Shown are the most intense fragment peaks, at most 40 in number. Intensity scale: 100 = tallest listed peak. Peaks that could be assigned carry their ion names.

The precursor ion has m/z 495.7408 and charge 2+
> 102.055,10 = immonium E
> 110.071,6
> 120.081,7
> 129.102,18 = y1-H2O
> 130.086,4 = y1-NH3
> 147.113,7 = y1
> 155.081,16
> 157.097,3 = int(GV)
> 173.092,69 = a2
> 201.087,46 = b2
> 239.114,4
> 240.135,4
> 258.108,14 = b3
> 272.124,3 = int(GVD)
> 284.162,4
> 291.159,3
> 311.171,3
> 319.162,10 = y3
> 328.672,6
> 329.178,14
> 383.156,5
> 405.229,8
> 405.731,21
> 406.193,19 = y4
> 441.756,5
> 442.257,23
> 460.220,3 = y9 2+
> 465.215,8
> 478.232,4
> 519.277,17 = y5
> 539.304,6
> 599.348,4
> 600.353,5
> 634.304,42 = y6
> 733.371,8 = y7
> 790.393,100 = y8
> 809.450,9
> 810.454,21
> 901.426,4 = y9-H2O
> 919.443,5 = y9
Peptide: AEGVDLSGDK
Chance of being right: 99%
Mods: none; Chemical formula: C40H67N11O18; Theoretical neutral mass: 989.4666 Da; Precursor mass error: +0.5 ppm; Share of listed intensity explained: 68%; Bonds covered: 8 of 9; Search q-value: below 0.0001; Observed mass: 989.467 Da

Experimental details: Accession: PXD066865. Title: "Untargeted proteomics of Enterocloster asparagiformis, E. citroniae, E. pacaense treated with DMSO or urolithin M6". Experimental condition: material: cell lysate; treatment: vehicle (DMSO); time: 4 h. The peptides result from digestion with trypsin. Acquisition instrument: Orbitrap Fusion.